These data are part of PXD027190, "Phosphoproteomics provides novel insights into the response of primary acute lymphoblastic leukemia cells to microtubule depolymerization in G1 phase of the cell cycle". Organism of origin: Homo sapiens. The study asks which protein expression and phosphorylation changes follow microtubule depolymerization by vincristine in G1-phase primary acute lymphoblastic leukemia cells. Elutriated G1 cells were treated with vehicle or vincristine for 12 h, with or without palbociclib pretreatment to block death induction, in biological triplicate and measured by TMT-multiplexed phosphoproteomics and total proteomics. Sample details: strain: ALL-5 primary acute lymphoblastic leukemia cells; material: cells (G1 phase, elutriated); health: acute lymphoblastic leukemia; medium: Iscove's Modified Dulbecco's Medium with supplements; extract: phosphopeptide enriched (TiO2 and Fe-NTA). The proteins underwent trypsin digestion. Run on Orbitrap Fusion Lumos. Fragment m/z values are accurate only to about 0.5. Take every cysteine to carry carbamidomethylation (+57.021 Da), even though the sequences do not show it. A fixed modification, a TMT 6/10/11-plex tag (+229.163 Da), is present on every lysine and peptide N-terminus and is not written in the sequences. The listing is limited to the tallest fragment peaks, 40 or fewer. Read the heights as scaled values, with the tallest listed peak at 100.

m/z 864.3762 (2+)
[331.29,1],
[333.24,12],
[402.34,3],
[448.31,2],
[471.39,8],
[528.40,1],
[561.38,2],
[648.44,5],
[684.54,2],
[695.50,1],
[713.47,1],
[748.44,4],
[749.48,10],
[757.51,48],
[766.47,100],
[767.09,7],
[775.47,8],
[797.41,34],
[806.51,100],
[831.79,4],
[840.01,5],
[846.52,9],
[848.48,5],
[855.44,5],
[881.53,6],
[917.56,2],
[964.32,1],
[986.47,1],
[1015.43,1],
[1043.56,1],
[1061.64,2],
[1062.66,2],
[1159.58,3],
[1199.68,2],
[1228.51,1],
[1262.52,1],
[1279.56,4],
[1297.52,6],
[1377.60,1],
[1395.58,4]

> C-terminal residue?
Arginine (R).

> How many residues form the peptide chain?
14 residues.

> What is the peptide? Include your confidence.
1. TAS[+79.9663]GSS[+79.9663]VTSLDGTR: 95%

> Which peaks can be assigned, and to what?
b_1: 331.29
y_3: 333.24
b_2: 402.34
y_4: 448.31
b_3-H3PO4: 471.39
b_4-H3PO4: 528.40
y_5: 561.38
y_6: 648.44
y_7: 749.48
y_8: 848.48
parent-H2O²⁺: 855.44
b_7-H3PO4: 881.53
y_9-H3PO4: 917.56
y_11-H3PO4: 1061.64
y_11: 1159.58
y_12-H3PO4: 1228.51
b_11-H3PO4: 1297.52
b_11-H2O: 1377.60
b_11: 1395.58

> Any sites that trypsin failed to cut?
No missed cleavages.

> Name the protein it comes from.
Protein NDRG1 (NDRG1, Q92597), residues 328 to 341.